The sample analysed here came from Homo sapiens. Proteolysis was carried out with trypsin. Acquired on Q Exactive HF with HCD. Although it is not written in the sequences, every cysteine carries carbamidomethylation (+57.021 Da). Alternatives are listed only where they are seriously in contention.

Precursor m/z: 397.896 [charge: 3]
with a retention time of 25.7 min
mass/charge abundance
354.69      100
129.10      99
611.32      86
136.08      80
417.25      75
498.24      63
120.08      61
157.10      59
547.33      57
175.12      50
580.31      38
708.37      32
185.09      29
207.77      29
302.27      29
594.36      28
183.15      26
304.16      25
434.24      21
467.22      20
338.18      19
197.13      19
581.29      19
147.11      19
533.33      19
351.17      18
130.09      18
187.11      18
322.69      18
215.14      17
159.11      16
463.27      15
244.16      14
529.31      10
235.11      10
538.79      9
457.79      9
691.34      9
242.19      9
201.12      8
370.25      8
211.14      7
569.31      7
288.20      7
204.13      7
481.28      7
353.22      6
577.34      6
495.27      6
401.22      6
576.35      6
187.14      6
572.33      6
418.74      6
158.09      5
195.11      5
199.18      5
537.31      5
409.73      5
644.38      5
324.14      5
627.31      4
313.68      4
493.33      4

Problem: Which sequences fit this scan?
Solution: KLIEQYELR
Reliability: 98%

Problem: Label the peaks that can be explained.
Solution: Y immonium at 136.08 | y1-NH3 at 158.09 | y1 at 175.12 | b2 at 242.19 | y2 at 288.20 | y5 2+ at 354.69 | y3 at 417.25 | y4 at 580.31 | b5-H2O at 594.36 | y5-NH3 at 691.34 | y5 at 708.37

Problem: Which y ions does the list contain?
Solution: y1, y2, y3, y4 and y5.

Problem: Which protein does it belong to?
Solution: Alpha-taxilin (TXLNA, P40222), residues 311 to 319.